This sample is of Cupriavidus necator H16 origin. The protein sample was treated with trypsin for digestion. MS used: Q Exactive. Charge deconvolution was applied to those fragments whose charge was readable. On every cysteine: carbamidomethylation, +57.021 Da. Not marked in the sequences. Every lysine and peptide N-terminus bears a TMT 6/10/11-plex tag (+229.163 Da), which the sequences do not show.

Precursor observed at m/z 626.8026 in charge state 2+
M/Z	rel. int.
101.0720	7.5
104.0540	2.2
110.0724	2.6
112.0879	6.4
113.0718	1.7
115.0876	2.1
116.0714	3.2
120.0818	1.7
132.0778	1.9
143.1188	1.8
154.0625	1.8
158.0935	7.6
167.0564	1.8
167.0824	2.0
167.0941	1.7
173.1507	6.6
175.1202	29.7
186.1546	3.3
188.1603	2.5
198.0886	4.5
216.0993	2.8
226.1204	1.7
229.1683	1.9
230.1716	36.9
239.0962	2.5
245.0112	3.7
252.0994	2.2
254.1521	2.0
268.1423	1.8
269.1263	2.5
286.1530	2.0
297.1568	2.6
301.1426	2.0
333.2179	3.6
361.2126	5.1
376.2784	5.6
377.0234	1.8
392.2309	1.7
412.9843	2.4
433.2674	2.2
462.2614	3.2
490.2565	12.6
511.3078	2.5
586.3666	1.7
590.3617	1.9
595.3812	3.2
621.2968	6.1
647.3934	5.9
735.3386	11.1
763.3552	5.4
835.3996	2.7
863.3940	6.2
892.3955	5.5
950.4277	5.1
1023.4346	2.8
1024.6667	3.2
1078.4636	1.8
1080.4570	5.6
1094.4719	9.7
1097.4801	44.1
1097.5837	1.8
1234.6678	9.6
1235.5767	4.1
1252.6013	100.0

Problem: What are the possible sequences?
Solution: MEMNQSQR
P(correct): 0.99
Other candidates: none close

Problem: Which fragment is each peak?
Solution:
mz,ion
1252.6013,precursor
230.1716,tag ion
175.1202,y1
490.2565,b2
735.3386,b4
158.0935,y1-17
101.0720,immonium Q
112.0879,immonium R-17
863.3940,b5
621.2968,b3
892.3955,y7
763.3552,y6
950.4277,b6
361.2126,b1
333.2179,a1
462.2614,a2
835.3996,a5
104.0540,immonium M
286.1530,y2-17

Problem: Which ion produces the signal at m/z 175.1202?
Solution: m/z 175.1202 is y1: the last residue (R), charge 1+.